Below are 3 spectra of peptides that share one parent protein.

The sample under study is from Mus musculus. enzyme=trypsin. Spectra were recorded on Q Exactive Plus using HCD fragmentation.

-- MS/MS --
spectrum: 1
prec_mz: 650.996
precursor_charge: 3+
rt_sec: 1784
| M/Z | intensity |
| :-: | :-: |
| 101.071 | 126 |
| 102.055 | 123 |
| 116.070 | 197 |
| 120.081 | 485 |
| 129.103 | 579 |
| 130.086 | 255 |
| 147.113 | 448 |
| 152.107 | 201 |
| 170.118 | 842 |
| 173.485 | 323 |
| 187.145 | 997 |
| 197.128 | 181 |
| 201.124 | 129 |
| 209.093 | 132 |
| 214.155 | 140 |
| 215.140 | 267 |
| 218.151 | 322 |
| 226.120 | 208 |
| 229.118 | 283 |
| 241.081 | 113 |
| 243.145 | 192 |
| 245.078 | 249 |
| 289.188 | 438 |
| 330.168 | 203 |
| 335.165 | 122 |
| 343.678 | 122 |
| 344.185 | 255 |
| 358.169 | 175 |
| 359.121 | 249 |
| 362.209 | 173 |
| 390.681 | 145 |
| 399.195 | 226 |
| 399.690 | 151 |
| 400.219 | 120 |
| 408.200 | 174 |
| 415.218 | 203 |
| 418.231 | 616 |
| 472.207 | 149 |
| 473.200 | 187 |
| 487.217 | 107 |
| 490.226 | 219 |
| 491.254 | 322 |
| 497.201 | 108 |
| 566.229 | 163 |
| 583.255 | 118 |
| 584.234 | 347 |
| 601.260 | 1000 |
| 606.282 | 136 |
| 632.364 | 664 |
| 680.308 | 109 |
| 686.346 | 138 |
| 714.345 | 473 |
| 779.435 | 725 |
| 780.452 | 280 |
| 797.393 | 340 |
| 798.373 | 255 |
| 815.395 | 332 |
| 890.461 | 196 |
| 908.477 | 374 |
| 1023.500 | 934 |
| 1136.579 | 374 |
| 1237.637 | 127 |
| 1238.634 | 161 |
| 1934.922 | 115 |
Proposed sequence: NKDDQITLDEFK[+86.0368]EAAK, 90%
Fragment ions: 101.071 (imm. Q) | 102.055 (imm. E) | 120.081 (imm. F) | 129.103 (y1-H2O) | 130.086 (y1-NH3) | 147.113 (y1) | 187.145 (IT-CO internal) | 197.128 (IT-H2O internal) | 201.124 (y2-NH3) | 215.140 (IT internal) | 218.151 (y2) | 226.120 (b2-NH3) | 229.118 (LD internal) | 243.145 (b2) | 245.078 (DE internal) | 289.188 (y3) | 330.168 (TLD internal) | 344.185 (K[+86.0368]E internal) | 359.121 (DDQ internal) | 362.209 (FK[+86.0368] internal) | 399.195 (b7-H2O^2+) | 399.690 (b7-NH3^2+) | 400.219 (y4-H2O) | 408.200 (b7^2+) | 415.218 (K[+86.0368]EA internal) | 418.231 (y4) | 472.207 (DDQI internal) | 473.200 (b4) | 487.217 (KDDQ internal) | 491.254 (EFK[+86.0368] internal) | 583.255 (b5-H2O) | 584.234 (b5-NH3) | 601.260 (b5) | 606.282 (DEFK[+86.0368] internal) | 632.364 (y5) | 686.346 (a6) | 714.345 (b6) | 779.435 (y6) | 798.373 (b7-NH3) | 815.395 (b7) | 890.461 (y7-H2O) | 908.477 (y7) | 1023.500 (y8) | 1136.579 (y9) | 1237.637 (y10) | 1238.634 (y10 iso1)

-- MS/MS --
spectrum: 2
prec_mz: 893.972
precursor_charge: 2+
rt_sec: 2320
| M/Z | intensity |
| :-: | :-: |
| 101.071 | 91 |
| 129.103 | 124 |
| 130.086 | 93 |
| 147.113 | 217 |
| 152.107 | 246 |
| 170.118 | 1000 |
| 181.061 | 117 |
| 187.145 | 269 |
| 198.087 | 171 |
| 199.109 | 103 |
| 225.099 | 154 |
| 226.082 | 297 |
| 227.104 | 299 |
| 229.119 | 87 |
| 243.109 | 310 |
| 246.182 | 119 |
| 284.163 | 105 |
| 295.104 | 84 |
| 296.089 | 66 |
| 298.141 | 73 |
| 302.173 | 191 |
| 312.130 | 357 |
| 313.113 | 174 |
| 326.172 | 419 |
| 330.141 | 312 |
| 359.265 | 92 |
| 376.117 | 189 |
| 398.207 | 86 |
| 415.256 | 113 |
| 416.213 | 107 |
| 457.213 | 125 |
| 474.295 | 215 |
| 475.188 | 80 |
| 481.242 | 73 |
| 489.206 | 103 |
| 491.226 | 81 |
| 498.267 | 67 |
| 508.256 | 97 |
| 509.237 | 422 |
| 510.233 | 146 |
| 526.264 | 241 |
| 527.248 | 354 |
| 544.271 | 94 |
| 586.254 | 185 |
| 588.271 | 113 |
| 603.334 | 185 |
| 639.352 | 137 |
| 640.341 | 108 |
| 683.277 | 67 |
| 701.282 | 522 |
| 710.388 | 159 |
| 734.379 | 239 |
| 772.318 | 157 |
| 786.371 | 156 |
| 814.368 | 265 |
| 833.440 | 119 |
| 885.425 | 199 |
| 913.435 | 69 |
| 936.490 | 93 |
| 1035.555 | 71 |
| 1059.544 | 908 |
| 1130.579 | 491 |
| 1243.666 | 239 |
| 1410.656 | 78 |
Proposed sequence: QNSK[+86.0368]LAPEVMEDLVK, 90%
Fragment ions: 101.071 (a1) | 129.103 (y1-H2O) | 130.086 (y1-NH3) | 147.113 (y1) | 199.109 (PE-CO internal) | 225.099 (b2-H2O) | 226.082 (b2-NH3) | 227.104 (PE internal) | 229.119 (EV internal) | 243.109 (b2) | 246.182 (y2) | 284.163 (SK[+86.0368]-H2O internal) | 298.141 (APE internal) | 302.173 (SK[+86.0368] internal) | 312.130 (b3-H2O) | 313.113 (b3-NH3) | 326.172 (PEV internal) | 330.141 (b3) | 359.265 (y3) | 376.117 (MED internal) | 398.207 (NSK[+86.0368]-H2O internal) | 415.256 (SK[+86.0368]L internal) | 416.213 (NSK[+86.0368] internal) | 457.213 (PEVM internal) | 474.295 (y4) | 475.188 (VMED internal) | 489.206 (EVME internal) | 526.264 (b4-H2O) | 527.248 (b4-NH3) | 544.271 (b4) | 586.254 (PEVME internal) | 603.334 (y5) | 639.352 (b5-H2O) | 640.341 (b5-NH3) | 701.282 (PEVMED internal) | 710.388 (b6-H2O) | 734.379 (y6) | 833.440 (y7) | 936.490 (b8-H2O) | 1035.555 (b9-H2O) | 1059.544 (y9) | 1130.579 (y10) | 1243.666 (y11) | 1410.656 (b12-H2O)

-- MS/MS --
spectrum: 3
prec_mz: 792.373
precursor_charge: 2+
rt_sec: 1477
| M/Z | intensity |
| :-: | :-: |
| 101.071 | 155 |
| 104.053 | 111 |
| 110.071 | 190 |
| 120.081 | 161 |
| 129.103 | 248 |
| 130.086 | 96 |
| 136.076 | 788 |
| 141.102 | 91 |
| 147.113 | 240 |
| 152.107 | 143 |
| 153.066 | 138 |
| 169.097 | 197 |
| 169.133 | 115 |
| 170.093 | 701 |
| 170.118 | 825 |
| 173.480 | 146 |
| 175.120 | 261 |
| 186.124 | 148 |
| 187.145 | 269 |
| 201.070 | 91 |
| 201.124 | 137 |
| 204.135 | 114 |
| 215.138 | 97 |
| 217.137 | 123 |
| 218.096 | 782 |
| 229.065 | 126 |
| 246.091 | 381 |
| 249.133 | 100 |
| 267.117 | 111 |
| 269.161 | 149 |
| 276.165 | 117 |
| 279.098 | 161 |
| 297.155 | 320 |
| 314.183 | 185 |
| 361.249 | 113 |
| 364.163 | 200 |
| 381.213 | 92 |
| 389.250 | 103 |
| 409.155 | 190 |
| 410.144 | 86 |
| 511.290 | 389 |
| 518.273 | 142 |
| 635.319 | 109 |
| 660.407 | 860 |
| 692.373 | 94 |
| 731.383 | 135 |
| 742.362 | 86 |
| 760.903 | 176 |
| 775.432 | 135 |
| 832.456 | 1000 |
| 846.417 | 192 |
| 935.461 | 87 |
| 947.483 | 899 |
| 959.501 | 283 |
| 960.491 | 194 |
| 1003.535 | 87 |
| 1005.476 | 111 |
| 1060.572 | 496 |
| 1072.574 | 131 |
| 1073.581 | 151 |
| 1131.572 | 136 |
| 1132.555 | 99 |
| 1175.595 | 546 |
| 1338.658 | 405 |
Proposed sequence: NMYDLDGDGK[+86.0368]ITR, 90%
Fragment ions: 104.053 (imm. M) | 136.076 (imm. Y) | 175.120 (y1) | 187.145 (IT-CO internal) | 215.138 (IT internal) | 218.096 (a2) | 229.065 (b2-NH3) | 246.091 (b2) | 276.165 (y2) | 279.098 (YD internal) | 389.250 (y3) | 409.155 (b3) | 660.407 (y5) | 775.432 (y6) | 832.456 (y7) | 947.483 (y8) | 1060.572 (y9) | 1175.595 (y10) | 1338.658 (y11)

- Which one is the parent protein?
  Visinin-like protein 1 (Vsnl1, P62761).

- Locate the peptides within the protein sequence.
  QNSKLAPEVMEDLVK (4-18), NMYDLDGDGKITR (106-118), NKDDQITLDEFKEAAK (161-176).

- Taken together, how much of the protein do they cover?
  Covered: 44 of 191 residues = 23%.